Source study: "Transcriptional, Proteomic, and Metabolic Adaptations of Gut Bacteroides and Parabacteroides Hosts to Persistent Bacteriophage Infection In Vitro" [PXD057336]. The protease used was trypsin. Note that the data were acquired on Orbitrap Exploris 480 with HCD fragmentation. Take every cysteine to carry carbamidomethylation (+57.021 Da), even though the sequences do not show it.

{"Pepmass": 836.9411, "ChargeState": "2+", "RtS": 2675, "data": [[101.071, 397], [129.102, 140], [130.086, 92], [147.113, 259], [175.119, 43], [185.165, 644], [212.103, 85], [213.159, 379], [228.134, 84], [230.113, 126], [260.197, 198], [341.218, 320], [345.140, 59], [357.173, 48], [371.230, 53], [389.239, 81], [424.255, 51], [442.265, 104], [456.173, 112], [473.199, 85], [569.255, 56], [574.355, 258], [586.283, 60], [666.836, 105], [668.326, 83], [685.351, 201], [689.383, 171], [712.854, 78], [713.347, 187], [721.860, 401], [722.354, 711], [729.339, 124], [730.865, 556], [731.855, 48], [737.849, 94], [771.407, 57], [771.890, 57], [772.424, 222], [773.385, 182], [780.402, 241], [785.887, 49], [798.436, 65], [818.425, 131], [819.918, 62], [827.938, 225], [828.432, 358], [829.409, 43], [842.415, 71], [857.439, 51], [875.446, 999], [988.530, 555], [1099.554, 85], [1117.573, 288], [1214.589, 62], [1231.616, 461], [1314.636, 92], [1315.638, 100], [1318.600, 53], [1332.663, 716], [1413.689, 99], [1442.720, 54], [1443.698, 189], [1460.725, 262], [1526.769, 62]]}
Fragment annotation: 147.113 y1 +K, 260.197 y2 +I, 389.239 y3 +E, 574.355 y5 +GK, 689.383 y6 +D, 818.425 y7 +E, 875.446 y8 +G, 988.530 y9 +I, 1117.573 y10 +E, 1231.616 y11 +N, 1332.663 y12 +T, 666.836 y12^2+, 1460.725 y13 +Q, 730.865 y13^2+, 780.402 y14^2+ +V, 213.159 b2 +LV, 341.218 b3 +Q, 442.265 b4 +T, 685.351 b6 +NE, 798.436 b7 +I, 1413.689 b13, 1526.769 b14 +I, 129.102 y1-H2O, 130.086 y1-NH3, 371.230 y3-H2O, 857.439 y8-H2O, 1099.554 y10-H2O, 1214.589 y11-NH3, 1315.638 y12-NH3, 1442.720 y13-H2O, 1443.698 y13-NH3, 721.860 y13-H2O^2+, 722.354 y13-NH3^2+, 771.890 y14-NH3^2+, 424.255 b4-H2O, 668.326 b6-NH3, 185.165 a2, 827.938 p-H2O^2+, 828.432 p-NH3^2+, 212.103 int QT-H2O, 228.134 int VQ, 230.113 int QT, 345.140 int TNE, 473.199 int QTNE, 101.071 Imm-Q
Proposed sequence: LVQTNEIGEDGKEIK [99%]
Modifications: none
Calculated mass: 1671.8679 Da
Precursor error: -0.2 ppm
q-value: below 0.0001